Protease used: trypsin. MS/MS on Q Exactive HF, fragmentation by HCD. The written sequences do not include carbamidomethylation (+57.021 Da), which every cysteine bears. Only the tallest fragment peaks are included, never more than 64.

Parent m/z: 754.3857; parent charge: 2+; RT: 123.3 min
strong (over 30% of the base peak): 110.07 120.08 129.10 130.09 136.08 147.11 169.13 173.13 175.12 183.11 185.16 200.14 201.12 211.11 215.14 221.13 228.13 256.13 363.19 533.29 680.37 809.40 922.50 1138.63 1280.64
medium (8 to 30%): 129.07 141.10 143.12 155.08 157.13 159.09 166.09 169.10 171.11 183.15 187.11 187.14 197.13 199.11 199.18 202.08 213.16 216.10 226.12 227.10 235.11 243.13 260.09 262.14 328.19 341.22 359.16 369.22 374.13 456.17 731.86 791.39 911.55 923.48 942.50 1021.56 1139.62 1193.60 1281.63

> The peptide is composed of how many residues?
It has 14 residues.

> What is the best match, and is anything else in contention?
#1 INSGDVIEFGLTDK: 0.99

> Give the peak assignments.
120.08: imm(F); 147.11: y1; 228.13: b2; 129.10: y1-H2O; 922.50: y8; 809.40: y7; 533.29: y5; 680.37: y6; 1280.64: y12; 130.09: y1-NH3; 363.19: y3; 211.11: b2-NH3; 200.14: a2; 328.19: DVI internal; 260.09: SGD internal; 1021.56: y9; 262.14: y2; 374.13: NSGD internal; 791.39: y7-H2O; 1193.60: y11; 359.16: SGDV internal

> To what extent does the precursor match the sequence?
The calculated m/z is 754.3856, so the error is +0.2 ppm.

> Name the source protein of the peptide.
Oxaloacetate tautomerase fahd-1, mitochondrial (fahd-1, P34673, Caenorhabditis elegans), residues 193 to 206.